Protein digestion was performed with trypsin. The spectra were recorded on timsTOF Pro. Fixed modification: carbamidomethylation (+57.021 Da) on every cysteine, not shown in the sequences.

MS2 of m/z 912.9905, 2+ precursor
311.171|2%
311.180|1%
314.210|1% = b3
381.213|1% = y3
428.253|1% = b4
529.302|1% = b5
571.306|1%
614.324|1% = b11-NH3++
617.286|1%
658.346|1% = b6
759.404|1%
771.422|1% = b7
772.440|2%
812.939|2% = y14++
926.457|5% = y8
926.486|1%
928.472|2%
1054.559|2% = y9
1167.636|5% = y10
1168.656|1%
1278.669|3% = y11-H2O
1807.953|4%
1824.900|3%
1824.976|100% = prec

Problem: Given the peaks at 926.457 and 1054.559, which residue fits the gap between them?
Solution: Observed difference: 128.102. Matching residue: lysine (K). Residue mass: 128.095.

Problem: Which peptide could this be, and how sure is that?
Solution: SLINTEIKPFTAQ[+0.9840]AYK
Confidence: highly likely

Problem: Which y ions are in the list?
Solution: y3, y8, y9, y10 and y14.

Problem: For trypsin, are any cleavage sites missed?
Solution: Missed sites: 0.

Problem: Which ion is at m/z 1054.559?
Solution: Peak at m/z 1054.559, assigned y9: the last 9 residues (KPFTAQAYK), charge 1+.

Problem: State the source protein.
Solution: Alkyl hydroperoxide reductase C (CCNA_03012, A0A0H3CDP2), residues 2 to 17.